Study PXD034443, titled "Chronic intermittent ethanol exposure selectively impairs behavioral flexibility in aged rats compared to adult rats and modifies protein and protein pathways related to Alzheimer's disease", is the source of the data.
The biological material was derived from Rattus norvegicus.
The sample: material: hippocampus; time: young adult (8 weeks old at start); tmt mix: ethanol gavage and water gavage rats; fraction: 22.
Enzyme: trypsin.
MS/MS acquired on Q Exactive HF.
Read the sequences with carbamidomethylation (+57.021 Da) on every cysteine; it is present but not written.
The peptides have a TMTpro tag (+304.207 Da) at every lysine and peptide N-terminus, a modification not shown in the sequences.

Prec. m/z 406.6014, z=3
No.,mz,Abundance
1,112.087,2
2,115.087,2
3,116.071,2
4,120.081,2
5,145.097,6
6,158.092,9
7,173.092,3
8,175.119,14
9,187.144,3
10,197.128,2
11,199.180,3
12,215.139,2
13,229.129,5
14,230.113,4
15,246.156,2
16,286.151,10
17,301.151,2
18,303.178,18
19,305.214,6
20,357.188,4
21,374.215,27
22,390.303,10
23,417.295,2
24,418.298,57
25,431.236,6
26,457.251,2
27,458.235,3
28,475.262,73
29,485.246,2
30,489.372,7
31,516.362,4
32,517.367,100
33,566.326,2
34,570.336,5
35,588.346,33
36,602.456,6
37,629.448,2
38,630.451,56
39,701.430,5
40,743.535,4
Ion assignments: 175.119 (y_1 +R), 246.156 (y_2 +A), 303.178 (y_3 +G), 374.215 (y_4 +A), 475.262 (y_5 +T), 588.346 (y_6 +I), 701.430 (y_7 +I), 418.298 (b_1 +L), 517.367 (b_2 +V), 630.451 (b_3 +I), 743.535 (b_4 +I), 158.092 (y_1-NH3), 229.129 (y_2-NH3), 286.151 (y_3-NH3), 357.188 (y_4-NH3), 457.251 (y_5-H2O), 458.235 (y_5-NH3), 570.336 (y_6-H2O), 390.303 (a_1), 489.372 (a_2), 602.456 (a_3), 145.097 (internal-TA-CO), 173.092 (internal-TA), 187.144 (internal-IT-CO), 197.128 (internal-IT-H2O), 215.139 (internal-IT), 230.113 (internal-TAG), 301.151 (internal-TAGA), 112.087 (imm. R-NH3), 305.214 (intact tag)
Candidates, best first:
1. LVIITAGAR (confidence 0.99)
PTMs: only the fixed ones
Molecular formula: C49[13C]7H101N13[15N]2O14
Theoretical neutral mass: 1216.7828 Da
Error: -0.3 ppm
Measured neutral mass: 1216.782 Da